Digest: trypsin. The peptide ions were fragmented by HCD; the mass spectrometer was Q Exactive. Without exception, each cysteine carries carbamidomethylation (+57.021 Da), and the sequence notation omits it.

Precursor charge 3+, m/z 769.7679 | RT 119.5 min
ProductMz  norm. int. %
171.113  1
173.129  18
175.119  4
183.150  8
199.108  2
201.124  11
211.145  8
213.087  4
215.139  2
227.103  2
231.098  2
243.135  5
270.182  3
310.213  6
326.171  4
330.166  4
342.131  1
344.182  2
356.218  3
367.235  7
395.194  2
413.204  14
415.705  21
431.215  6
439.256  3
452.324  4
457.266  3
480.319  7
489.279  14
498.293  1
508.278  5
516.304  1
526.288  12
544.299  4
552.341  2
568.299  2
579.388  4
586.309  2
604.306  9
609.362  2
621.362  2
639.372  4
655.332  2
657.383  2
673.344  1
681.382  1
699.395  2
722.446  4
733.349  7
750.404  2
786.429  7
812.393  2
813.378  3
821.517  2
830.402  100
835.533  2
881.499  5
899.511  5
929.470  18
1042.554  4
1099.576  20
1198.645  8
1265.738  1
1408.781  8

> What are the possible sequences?
SIETILEIPIVGIVPEDTNVR (very high)

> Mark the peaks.
y1 +R (175.12), y4 +TNV (489.28), y5 +D (604.31), y6 +E (733.35), y7 +P (830.40), y7++ (415.71), y8 +V (929.47), y9 +I (1042.55), y10 +G (1099.58), y11 +V (1198.65), y13 +PI (1408.78), b2 +SI (201.12), b3 +E (330.17), b4 +T (431.22), b5 +I (544.30), b6 +L (657.38), b7 +E (786.43), b8 +I (899.51), b12 (1265.74), y7-H2O (812.39), y7-NH3 (813.38), b4-H2O (413.20), b5-H2O (526.29), b6-H2O (639.37), b8-H2O (881.50), a2 (173.13), a5 (516.30), internal GI (171.11), internal IP-CO (183.15), internal PE-CO (199.11), internal IP (211.15), internal ET-H2O (213.09), internal TI (215.14), internal PE (227.10), internal ET (231.10), internal IE (243.14), internal IVG (270.18), internal PIV (310.21), internal VPE (326.17), internal PED (342.13), internal IET (344.18), internal ILE (356.22), internal PIVG (367.24), internal IVPE (439.26), internal IETI (457.27), internal PIVGI (480.32), internal PIVGIV (579.39)

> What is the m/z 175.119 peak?
Ion: y1. m/z: 175.119. Corresponds to the last residue (R), charge 1+.

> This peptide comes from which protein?
P-loop NTPase (minD_4, A0A2L1C8U8), residues 183 to 203 (not unique: other genes encoding it, 1).